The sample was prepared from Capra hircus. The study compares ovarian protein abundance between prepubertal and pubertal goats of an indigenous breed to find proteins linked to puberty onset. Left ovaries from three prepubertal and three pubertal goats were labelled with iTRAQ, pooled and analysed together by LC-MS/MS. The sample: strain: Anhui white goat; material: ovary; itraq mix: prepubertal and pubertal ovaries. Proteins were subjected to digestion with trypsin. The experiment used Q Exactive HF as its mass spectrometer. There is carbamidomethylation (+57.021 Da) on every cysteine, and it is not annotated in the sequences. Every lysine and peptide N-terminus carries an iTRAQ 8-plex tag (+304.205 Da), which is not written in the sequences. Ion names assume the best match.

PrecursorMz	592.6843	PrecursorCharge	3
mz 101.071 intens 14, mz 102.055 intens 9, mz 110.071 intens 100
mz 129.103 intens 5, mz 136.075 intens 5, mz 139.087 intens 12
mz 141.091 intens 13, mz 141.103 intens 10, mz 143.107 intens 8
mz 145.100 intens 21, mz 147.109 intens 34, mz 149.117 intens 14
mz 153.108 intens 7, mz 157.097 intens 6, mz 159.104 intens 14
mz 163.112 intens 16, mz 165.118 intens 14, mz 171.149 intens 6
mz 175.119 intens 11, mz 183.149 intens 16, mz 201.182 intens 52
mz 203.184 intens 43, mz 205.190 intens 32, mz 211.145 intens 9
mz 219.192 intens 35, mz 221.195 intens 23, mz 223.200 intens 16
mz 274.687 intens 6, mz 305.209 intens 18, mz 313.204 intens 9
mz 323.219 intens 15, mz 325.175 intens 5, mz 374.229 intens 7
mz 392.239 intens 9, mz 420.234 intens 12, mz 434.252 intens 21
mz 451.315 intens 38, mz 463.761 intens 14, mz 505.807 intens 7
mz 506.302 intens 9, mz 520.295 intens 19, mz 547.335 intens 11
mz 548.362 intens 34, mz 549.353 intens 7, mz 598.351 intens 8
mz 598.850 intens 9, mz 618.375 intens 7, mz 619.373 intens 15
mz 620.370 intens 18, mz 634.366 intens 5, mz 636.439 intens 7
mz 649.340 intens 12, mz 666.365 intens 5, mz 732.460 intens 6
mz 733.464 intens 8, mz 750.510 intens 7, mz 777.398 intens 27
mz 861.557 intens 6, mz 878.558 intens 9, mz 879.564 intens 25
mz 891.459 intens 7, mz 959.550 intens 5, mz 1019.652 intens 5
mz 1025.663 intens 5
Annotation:
451.315  y1
548.362  y2
274.687  y2²⁺
392.239  b1
520.295  b2
649.340  b3
777.398  b4
620.370  y8-NH3²⁺
101.071  imm Q
102.055  imm E
305.209  cleaved tag
Candidate sequences:
1) SQEQPLLQPK - 99%
Formula: C65[13C]14H134N20[15N]2O23; Theoretical neutral mass: 1775.0403 Da; Explained intensity: 21%; Bonds covered: 6 of 9; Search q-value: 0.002; From protein: Unk zinc finger (UNK, A0A452EQC0); Taxon: Capra hircus